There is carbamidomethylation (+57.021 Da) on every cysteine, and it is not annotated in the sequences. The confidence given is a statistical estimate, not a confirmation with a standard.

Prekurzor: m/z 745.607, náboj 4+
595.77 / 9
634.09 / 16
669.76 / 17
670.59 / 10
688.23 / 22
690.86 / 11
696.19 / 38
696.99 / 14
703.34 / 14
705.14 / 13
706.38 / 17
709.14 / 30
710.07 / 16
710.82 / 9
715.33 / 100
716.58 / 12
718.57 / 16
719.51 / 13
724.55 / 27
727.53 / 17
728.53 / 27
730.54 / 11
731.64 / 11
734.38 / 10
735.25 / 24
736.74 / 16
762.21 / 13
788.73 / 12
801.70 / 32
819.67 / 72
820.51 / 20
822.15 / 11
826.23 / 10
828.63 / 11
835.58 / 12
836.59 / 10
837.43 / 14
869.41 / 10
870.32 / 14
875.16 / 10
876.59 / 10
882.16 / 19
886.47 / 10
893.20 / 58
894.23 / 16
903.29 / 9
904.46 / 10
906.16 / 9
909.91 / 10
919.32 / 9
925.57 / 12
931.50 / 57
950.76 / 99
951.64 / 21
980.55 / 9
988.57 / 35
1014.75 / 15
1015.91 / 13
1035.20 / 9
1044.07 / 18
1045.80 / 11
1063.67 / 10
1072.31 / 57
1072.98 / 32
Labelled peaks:
y13++	762.21
y14++ +D	819.67
y15++ +F	893.20
y16++ +D	950.76
y18+++ +GE	696.19
y19++ +G	1072.31
y19+++	715.33
y25+++	931.50
b8	837.43
Best match: STN(+0.98)GDTFLGGEDFDNALVTFLANEFKR
Match confidence: highly likely
Modifications: deamidation on N3
Share of listed intensity explained: 38%
Backbone bonds with an ion: 7 of 26
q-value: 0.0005

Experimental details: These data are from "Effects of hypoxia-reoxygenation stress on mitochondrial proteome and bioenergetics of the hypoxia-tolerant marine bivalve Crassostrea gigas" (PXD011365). The sample was obtained from Magallana gigas. Sample conditions: material: gill mitochondria; extract: phosphoprotein-enriched mitochondrial proteins. Cleavage enzyme: trypsin. The spectra were recorded with CID fragmentation. MS2 resolution: low (0.5 m/z tolerance).